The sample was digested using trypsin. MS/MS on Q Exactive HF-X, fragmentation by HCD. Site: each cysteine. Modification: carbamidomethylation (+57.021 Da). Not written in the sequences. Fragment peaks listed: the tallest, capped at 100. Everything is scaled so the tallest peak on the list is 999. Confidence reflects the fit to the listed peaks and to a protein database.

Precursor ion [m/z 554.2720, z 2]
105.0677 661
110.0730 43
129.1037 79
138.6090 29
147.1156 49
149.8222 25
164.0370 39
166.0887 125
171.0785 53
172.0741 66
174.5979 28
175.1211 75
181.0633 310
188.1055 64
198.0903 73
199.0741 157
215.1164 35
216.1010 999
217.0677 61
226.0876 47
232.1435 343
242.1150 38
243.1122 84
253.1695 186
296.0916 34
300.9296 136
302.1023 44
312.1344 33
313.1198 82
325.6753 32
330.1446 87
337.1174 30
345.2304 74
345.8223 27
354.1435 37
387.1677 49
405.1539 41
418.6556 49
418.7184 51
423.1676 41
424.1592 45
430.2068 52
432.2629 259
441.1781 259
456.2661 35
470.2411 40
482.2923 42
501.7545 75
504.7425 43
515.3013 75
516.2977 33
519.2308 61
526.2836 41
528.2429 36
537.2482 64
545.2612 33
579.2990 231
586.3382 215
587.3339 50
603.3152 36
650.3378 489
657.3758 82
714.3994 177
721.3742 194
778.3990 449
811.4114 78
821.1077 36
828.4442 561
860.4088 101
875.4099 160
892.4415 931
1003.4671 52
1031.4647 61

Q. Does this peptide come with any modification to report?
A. Yes. Mods: oxidation on M7.

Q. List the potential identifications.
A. SQNGAAM(+15.99)SIGR
Assignment confidence: 0.99
Close rivals: nothing close

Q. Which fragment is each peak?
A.
m/z 216.1010: b_2
m/z 892.4415: y_9
m/z 828.4442: y_9-CH4SO
m/z 650.3378: y_6
m/z 778.3990: y_8
m/z 232.1435: y_2
m/z 432.2629: y_4
m/z 441.1781: b_5-NH3
m/z 579.2990: y_5
m/z 586.3382: y_6-CH4SO
m/z 721.3742: y_7
m/z 714.3994: y_8-CH4SO
m/z 875.4099: y_9-NH3
m/z 199.0741: b_2-NH3
m/z 330.1446: b_3
m/z 243.1122: int(QN)
m/z 657.3758: y_7-CH4SO
m/z 313.1198: b_3-NH3
m/z 175.1211: y_1
m/z 501.7545: y_10-H2O++
m/z 515.3013: y_5-CH4SO
m/z 345.2304: y_3
m/z 198.0903: b_2-H2O
m/z 172.0741: int(NG)
m/z 188.1055: a_2
m/z 1003.4671: y_10-NH3
m/z 387.1677: b_4
m/z 215.1164: y_2-NH3
m/z 545.2612: prec-H2O++
m/z 312.1344: b_3-H2O
m/z 325.6753: y_6++

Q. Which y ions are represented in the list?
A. y1, y2, y3, y4, y5, y6, y7, y8 and y9.

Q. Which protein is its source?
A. Formate acetyltransferase (pflB, A0AAW8RFT6, Carnobacterium divergens), residues 257 to 267 (shared; other genes: 1).

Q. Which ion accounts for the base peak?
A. Ion b_2 is the peak at m/z 216.1010: the first 2 residues (SQ), charge 1+.

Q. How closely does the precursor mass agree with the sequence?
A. Taking 554.2642 as the calculated m/z, the error equals +14.1 ppm.